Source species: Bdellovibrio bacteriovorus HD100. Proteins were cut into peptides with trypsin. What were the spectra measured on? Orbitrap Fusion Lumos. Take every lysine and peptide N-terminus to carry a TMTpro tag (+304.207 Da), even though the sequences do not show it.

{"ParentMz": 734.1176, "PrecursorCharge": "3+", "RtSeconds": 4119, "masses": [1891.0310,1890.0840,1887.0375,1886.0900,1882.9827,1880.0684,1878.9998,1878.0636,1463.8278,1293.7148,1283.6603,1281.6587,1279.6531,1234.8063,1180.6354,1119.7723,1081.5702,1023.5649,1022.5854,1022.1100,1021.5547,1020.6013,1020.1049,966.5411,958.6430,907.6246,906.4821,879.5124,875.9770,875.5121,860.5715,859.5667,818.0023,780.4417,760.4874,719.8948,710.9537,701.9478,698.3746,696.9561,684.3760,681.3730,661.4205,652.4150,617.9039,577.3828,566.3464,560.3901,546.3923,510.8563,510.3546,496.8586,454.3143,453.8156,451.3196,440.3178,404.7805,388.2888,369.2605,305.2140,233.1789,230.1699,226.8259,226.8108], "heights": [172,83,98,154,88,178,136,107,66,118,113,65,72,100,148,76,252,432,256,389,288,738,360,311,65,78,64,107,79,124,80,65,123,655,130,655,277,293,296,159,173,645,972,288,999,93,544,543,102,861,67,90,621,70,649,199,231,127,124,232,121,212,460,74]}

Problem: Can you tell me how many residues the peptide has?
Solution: 12 amino acid residues.

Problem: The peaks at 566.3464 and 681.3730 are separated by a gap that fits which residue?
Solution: A difference of 115.0266 is observed; it matches aspartate (D), residue mass 115.0269.

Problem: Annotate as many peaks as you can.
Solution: 305.2140 [intact tag]; 369.2605 [b1 2+]; 404.7805 [b2 2+]; 451.3196 [y1]; 454.3143 [b3 2+]; 510.8563 [b4 2+]; 560.3901 [b5 2+]; 566.3464 [y2]; 617.9039 [b6 2+]; 652.4150 [b7-H2O 2+]; 661.4205 [b7 2+]; 681.3730 [y3]; 701.9478 [b8-H2O 2+]; 710.9537 [b8 2+]; 760.4874 [b9 2+]; 780.4417 [y4]; 818.0023 [b10 2+]; 875.5121 [b11 2+]; 879.5124 [y5]; 907.6246 [b3]; 966.5411 [y6]; 1081.5702 [y7]; 1119.7723 [b5]; 1180.6354 [y8]; 1234.8063 [b6]; 1293.7148 [y9]; 1463.8278 [y11]

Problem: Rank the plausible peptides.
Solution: KAVLVDSVVDDK [confident]

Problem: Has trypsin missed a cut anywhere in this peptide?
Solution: 1, C-terminal to K1.

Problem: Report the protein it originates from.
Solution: Large ribosomal subunit protein uL4 (rplD, P61061), residues 149 to 160.